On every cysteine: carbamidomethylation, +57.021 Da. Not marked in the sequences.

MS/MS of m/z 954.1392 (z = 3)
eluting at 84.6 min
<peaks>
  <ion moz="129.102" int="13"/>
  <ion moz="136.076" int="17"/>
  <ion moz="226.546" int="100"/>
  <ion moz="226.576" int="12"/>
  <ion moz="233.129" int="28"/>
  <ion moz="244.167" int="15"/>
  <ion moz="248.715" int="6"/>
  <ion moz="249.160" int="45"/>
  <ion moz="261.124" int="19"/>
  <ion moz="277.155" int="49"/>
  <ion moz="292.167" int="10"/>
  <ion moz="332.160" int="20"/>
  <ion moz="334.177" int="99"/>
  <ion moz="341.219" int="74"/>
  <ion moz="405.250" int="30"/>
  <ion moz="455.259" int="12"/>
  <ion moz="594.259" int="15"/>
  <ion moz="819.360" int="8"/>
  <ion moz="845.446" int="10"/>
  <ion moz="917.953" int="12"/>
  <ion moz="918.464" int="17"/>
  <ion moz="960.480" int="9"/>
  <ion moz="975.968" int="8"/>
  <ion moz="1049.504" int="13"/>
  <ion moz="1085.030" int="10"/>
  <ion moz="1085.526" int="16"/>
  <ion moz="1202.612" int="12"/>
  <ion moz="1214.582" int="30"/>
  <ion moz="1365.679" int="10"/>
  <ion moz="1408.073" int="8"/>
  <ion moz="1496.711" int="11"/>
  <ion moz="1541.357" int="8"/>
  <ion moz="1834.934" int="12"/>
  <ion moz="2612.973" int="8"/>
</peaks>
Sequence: LYGVPYAFDGPALMYNKDYVQNPPK, probability 50%; or IYGVPYAFDGPALMYNKDYVQNPPK, probability 50%
Identified fragments, taking the likeliest candidate: 334.177 = b3, 341.219 = y3, 277.155 = b2, 249.160 = a2, 1214.582 = y21^2, 233.129 = int(PY-CO), 332.160 = int(PYA), 261.124 = int(PY), 136.076 = immonium Y, 594.259 = int(PYAFD), 244.167 = y2, 129.102 = y1-H2O, 1202.612 = y10, 917.953 = y16^2, 455.259 = y4, 1834.934 = y16, 1496.711 = y12, 1365.679 = y11, 845.446 = y7, 292.167 = y5^2, 960.480 = y8

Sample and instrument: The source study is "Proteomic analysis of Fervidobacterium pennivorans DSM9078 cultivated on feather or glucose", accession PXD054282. Sampled organism(s): Fervidobacterium pennivorans DSM 9078. Conditions of this sample: strain: DSM 9078; genome: CP003260. Digest: trypsin. Analysis was carried out on Orbitrap Exploris 480.